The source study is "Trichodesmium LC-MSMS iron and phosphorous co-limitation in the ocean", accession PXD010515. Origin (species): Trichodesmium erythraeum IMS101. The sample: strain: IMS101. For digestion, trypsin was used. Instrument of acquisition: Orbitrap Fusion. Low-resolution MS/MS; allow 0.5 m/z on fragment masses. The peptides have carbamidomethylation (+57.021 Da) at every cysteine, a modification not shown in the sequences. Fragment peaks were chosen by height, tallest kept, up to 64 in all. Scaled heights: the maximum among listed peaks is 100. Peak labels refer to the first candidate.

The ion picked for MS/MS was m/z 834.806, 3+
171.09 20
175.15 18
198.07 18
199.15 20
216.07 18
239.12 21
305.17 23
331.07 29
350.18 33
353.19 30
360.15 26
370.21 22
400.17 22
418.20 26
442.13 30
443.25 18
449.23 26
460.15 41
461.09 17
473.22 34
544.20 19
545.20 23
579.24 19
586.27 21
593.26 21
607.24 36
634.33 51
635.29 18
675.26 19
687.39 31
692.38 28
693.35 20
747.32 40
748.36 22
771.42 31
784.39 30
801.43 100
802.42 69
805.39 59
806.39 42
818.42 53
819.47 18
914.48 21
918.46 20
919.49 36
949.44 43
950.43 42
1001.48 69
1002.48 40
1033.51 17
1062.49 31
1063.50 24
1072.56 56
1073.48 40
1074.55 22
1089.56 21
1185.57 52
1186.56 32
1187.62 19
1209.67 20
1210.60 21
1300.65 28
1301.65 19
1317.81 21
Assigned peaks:
175.15	y1
350.18	b3
360.15	y3
449.23	b4
473.22	y4
545.20	b10++ or b5-H2O
586.27	y5
675.26	b6-NH3
687.39	y6
692.38	b6
801.43	y7
805.39	b7
914.48	y8
918.46	b8
1001.48	y9
1002.48	y9 13C
1072.56	y10
1073.48	y10 13C
1089.56	b10
1185.57	y11
1186.56	y11 13C
1300.65	y12
1301.65	y12 13C
1317.81	b12
Hits:
  VHLVNELINGLDLASINTLINAR (prob. 99%)
Formula: C110H188N32O34 | Intensity explained: 43% | Protein match: ABC-1 (Tery_3296, Q10ZC0) | Position in protein: 548-570 | Residues whose order the peaks leave open: V1-L3, N5-E6, N9-G10, N21-A22